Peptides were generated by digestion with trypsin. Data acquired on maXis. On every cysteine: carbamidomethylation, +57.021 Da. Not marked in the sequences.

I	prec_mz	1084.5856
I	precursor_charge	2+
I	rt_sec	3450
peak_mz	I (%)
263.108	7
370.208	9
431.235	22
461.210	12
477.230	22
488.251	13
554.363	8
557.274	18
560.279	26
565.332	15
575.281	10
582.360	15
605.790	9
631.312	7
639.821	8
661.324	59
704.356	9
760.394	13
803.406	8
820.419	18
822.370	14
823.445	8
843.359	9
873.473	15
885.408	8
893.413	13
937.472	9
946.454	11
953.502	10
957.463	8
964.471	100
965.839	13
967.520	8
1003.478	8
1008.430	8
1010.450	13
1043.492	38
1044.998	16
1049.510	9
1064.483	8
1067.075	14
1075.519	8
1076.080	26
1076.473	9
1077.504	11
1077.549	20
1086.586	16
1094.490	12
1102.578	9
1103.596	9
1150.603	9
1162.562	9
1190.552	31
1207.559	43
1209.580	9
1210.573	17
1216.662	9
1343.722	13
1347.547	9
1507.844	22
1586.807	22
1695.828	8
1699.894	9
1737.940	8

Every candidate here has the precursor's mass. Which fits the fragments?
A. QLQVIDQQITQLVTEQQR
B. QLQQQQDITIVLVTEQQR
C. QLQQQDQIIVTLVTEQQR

A fits best. Ion types: b and y; matched: 14 for A, 8 for B and 8 for C.

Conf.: high
Peak identities: b3 at 370.208 | y3 at 431.235 | a5 at 554.363 | y4 at 560.279 | b5-NH3 at 565.332 | b5 at 582.360 | y5 at 661.324 | y6 at 760.394 | y7 at 873.473 | b8 at 953.502 | prec-NH3(2+) at 1076.080 | y9 at 1102.578 | b10-NH3 at 1150.603 | y11 at 1343.722 | b13 at 1507.844 | y13 at 1586.807 | y14 at 1699.894 | b15 at 1737.940